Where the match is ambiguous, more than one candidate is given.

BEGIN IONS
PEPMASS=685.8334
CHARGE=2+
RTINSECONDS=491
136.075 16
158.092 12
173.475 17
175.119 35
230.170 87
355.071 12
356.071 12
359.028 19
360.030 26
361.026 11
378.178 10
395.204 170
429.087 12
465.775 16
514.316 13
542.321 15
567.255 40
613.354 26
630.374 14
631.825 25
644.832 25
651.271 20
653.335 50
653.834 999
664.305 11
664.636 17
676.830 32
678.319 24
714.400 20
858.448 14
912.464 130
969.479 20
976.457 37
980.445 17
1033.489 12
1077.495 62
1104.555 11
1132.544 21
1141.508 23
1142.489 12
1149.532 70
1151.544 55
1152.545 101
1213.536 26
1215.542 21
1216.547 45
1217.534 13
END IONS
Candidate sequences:
1. (+229.16)-PGGTATM(+15.99)DGYR (confidence 0.99)
Elemental formula: C54[13C]4H92N15[15N]O20S; Theoretical neutral mass: 1369.6499 Da; Mass error: +1.7 ppm; Backbone bonds with an ion: 6 of 10; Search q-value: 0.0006
Peaks accounted for: 653.834 [prec-CH4SO++], 395.204 [y3+], 912.464 [b8-CH4SO+], 230.170 [tag ion], 976.457 [b8+], 175.119 [y1+], 676.830 [prec-H2O++], 613.354 [b5+], 1132.544 [b10-CH4SO+], 714.400 [b6+], 969.479 [b9-CH4SO+], 980.445 [y10-CH4SO+], 136.075 [imm. Y], 542.321 [b4+], 514.316 [a4+], 1033.489 [b9+], 158.092 [y1-NH3+], 378.178 [y3-NH3+]

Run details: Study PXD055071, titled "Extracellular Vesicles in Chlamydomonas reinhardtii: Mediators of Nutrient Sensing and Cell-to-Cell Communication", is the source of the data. The analysed material came from Chlamydomonas reinhardtii. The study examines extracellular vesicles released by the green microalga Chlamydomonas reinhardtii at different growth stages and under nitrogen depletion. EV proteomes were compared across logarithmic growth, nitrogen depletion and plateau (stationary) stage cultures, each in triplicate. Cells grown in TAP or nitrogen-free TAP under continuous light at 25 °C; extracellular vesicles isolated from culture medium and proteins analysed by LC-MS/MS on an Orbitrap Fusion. Recorded for this sample: material: extracellular vesicles from culture medium. The protease here was trypsin. Spectra from Orbitrap Fusion, fragmentation method HCD.